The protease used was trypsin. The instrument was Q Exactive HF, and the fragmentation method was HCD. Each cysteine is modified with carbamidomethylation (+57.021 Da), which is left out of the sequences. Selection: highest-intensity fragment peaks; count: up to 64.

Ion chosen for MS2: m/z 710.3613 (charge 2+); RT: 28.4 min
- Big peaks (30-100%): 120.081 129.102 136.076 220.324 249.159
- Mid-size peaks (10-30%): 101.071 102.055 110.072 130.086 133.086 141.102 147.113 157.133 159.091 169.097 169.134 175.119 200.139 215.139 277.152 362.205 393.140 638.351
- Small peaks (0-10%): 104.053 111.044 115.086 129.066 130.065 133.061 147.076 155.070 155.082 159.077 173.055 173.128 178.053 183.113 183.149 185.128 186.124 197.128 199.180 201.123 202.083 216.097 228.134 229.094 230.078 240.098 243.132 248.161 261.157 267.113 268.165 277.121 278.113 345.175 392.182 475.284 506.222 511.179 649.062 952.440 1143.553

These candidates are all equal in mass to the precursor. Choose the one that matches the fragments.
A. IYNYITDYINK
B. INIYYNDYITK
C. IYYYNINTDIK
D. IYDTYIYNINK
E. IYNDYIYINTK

Chosen: E (IYNDYIYINTK).

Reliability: firm
Peak annotations: 129.102 -> y(1)-H2O, 130.086 -> y(1)-NH3, 136.076 -> imm(Y), 147.113 -> y(1), 248.161 -> y(2), 249.159 -> a(2), 277.152 -> b(2), 345.175 -> y(3)-NH3, 362.205 -> y(3), 392.182 -> int. DYI, 393.140 -> int. YND, 475.284 -> y(4), 506.222 -> b(4), 638.351 -> y(5), 1143.553 -> y(9)